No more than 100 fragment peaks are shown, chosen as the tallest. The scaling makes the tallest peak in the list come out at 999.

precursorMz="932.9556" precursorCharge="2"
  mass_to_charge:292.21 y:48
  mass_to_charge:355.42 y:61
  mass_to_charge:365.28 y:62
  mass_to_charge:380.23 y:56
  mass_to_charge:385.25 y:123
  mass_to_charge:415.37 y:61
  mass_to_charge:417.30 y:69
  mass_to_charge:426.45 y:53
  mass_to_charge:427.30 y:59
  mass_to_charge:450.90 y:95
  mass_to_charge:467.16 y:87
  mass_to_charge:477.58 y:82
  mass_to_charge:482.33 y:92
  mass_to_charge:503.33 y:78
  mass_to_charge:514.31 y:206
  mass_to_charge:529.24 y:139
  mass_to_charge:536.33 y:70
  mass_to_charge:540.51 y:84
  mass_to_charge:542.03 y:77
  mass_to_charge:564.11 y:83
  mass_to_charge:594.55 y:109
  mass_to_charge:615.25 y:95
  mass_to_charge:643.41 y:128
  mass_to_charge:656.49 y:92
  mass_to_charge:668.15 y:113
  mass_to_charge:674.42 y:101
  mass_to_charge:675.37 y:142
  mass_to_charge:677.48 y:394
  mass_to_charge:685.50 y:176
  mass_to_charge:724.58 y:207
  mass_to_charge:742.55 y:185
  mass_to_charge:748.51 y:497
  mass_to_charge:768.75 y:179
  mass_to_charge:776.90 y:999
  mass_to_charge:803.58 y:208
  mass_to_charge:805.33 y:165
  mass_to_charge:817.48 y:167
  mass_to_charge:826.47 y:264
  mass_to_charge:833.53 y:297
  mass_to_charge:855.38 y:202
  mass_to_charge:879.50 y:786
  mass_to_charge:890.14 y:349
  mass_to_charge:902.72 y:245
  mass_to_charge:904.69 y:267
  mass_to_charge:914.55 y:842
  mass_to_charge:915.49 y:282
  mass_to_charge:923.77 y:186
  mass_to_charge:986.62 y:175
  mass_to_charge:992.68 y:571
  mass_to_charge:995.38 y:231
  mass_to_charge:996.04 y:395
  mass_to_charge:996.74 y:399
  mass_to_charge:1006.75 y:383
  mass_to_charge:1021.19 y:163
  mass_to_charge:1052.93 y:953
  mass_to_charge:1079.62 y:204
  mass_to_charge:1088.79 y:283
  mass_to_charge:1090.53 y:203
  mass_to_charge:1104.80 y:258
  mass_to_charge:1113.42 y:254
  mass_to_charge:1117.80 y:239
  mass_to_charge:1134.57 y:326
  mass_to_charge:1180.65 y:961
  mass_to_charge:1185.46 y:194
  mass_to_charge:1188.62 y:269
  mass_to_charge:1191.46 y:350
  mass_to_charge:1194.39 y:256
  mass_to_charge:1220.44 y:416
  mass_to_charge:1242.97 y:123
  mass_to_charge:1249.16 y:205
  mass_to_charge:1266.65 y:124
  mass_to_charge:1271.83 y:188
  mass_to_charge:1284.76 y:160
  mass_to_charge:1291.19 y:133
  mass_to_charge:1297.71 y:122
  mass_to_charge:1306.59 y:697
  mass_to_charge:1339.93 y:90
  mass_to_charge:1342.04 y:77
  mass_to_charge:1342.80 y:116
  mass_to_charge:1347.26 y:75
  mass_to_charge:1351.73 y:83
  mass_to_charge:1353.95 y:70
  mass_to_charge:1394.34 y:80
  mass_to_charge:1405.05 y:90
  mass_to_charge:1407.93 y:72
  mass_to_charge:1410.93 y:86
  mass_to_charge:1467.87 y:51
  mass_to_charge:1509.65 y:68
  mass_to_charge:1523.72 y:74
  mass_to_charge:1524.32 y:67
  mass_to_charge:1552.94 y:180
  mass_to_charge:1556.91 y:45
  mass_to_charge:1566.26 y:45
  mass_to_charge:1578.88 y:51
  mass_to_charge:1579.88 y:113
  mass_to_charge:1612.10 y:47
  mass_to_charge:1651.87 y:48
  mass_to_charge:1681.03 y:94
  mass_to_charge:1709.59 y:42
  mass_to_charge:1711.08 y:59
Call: ELVDEVGMLMAYEVTR[Label:13C(6)15N(4)]
Certainty: 99%
Other possibilities: none
Modifications: a heavy SILAC label on R16
Molecular formula: C74[13C]6H131N15[15N]4O27S2
Explained intensity: 24%
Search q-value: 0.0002
Neutral mass: 1863.897 Da
Interpreted peaks:
385.25,y3
514.31,y4
677.48,y5
685.50,b6
742.55,b7
748.51,y6
855.38,b8-H2O
879.50,y7
986.62,b9
992.68,y8
1180.65,y10
1188.62,b11
1351.73,b12
1523.72,y13
1579.88,b14

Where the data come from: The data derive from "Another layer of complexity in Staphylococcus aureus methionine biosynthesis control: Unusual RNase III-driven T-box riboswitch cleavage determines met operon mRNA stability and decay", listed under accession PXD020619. Sampled organism(s): Staphylococcus aureus subsp. aureus str. Newman. The sample: strain: Newman; material: cells; medium: chemically defined medium without methionine; treatment: methionine addition after methionine deprivation; dose: 10 mM methionine. Peptides were generated by digestion with trypsin. The fragment scans are low resolution (about ±0.5 m/z).